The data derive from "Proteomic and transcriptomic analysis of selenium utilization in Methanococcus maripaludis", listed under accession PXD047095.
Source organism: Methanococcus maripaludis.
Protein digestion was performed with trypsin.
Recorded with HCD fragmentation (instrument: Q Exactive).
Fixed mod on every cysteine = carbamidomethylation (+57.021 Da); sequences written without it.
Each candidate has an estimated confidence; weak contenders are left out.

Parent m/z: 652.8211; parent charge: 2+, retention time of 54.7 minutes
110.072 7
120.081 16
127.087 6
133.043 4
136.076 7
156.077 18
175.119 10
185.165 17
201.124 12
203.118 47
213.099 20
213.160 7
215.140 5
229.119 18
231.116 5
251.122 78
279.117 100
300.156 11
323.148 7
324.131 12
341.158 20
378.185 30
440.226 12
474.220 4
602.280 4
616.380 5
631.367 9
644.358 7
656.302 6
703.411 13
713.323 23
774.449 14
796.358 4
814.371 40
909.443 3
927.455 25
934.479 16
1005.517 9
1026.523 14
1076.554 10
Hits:
- FMVITGSEVQGH: confident
Monoisotopic mass: 1303.6231 Da | Mass error: +3.5 ppm | Explained intensity: 74% | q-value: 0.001 | Neutral mass: 1303.628 Da | Specificity: one end was not made by the enzyme
Labelled peaks:
279.12	b2
251.12	a2
814.37	y8
378.19	b3
927.46	y9
713.32	y7
213.10	y2
341.16	y3
156.08	y1
229.12	internal-EV
185.17	internal-VI-CO
120.08	Imm-F
1026.52	y10
324.13	y3-NH3
440.23	y4
201.12	internal-EV-CO
323.15	y3-H2O
110.07	Imm-H
213.16	internal-VI
656.30	y6
215.14	internal-IT
231.12	internal-MV
796.36	y8-H2O
909.44	y9-H2O